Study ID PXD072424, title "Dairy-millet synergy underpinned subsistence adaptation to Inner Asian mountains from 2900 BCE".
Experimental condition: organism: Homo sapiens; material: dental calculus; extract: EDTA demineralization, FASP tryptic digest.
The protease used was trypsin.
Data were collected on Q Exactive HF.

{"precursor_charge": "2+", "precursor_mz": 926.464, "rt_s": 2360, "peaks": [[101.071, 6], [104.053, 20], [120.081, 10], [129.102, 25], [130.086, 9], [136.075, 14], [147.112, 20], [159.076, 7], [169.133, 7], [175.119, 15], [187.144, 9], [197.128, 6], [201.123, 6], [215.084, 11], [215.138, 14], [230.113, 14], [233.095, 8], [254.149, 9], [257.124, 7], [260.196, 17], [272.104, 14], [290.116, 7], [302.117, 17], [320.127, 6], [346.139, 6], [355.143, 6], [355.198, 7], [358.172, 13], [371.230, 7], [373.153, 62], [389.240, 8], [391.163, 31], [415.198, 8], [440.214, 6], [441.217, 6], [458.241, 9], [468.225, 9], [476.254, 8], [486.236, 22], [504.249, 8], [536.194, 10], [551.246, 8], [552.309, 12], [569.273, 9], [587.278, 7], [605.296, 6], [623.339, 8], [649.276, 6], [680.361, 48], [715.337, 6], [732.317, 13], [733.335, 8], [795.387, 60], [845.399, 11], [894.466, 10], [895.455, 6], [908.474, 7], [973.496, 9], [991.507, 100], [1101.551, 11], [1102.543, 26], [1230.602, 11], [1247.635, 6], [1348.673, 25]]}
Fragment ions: 147.112 [y1] | 260.196 [y2] | 389.240 [y3] | 623.339 [y5] | 680.361 [y6] | 795.387 [y7] | 991.507 [y9] | 1247.635 [y11] | 1348.673 [y12] | 159.076 [b2] | 290.116 [b3] | 391.163 [b4] | 504.249 [b5] | 605.296 [b6] | 129.102 [y1-H2O] | 130.086 [y1-NH3] | 371.230 [y3-H2O] | 973.496 [y9-H2O] | 1101.551 [y10-H2O] | 1102.543 [y10-NH3] | 1230.602 [y11-NH3] | 272.104 [b3-H2O] | 373.153 [b4-H2O] | 486.236 [b5-H2O] | 715.337 [b7-H2O] | 476.254 [a5] | 169.133 [internal PV-CO] | 187.144 [internal TI-CO] | 197.128 [internal PV] | 215.084 [internal MT-H2O] | 215.138 [internal TI] | 230.113 [internal TQ] | 233.095 [internal MT] | 257.124 [internal QQ] | 302.117 [internal SMT-H2O] | 320.127 [internal SMT] | 358.172 [internal TQQ] | 440.214 [internal QPVN[Deamidated]] | 101.071 [imm. Q] | 104.053 [imm. M] | 136.075 [imm. Y]
Candidates, best first:
#1 ASMTITQQPVN[Deamidated]GAYEIK: 99%
Modifications: deamidation on N11
Formula: C80H130N20O28S
Share of listed intensity explained: 78%
Bond coverage: 12 of 16
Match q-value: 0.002
Order taken from the database: A1-S2, P9-V10, A13-Y14